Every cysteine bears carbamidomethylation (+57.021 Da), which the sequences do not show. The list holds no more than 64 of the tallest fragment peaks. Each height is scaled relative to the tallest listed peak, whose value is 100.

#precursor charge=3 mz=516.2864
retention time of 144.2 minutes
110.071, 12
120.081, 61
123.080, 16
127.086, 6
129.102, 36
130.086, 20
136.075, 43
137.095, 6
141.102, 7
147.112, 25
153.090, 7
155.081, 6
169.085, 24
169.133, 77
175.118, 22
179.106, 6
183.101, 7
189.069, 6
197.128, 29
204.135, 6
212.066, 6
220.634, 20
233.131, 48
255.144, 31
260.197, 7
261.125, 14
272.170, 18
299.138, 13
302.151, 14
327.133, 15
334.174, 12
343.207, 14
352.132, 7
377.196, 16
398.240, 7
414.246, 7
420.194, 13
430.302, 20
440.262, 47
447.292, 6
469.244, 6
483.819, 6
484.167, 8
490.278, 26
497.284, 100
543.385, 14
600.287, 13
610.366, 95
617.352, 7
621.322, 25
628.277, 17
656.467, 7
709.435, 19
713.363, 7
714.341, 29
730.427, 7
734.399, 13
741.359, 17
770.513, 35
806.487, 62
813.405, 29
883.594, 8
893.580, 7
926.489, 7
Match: MGIYYIPVLGPAPR (99%)
PTMs: none
Precursor error: -0.2 ppm
Explained intensity: 42%
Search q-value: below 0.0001
Protein match: Nucleolar protein 10 (Nol10, Q5RJG1)
Taxon: Mus musculus
Residues the ladder does not order: M1-G2
Peak labels:
ion	m/z
Y immonium	136.075
y1	175.118
b2	189.069
y4(2+)	220.634
y2-NH3	255.144
y2	272.170
b3	302.151
GIY internal	334.174
y3	343.207
y4	440.262
y5	497.284
a5	600.287
y6	610.366
b5	628.277
y7	709.435
a6	713.363
b6	741.359
y8	806.487
Looks chimeric with: M[Oxidation]LNLLGILK [z=2] - y1 147.112, y2 260.197, b2 261.125, y4 430.302, y5 543.385, y6 656.467, y7 770.513, y8 883.594

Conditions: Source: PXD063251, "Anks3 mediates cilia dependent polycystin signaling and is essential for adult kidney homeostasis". The sample was sourced from Mus musculus. Sample details: strain: Pkd1 flox/flox; Pax8rtTA; TetOCre; material: primary kidney cell culture; extract: anti-Anks3 immunoprecipitate, 75 kDa gel band. The proteins were cleaved with trypsin. MS used: Q Exactive Plus.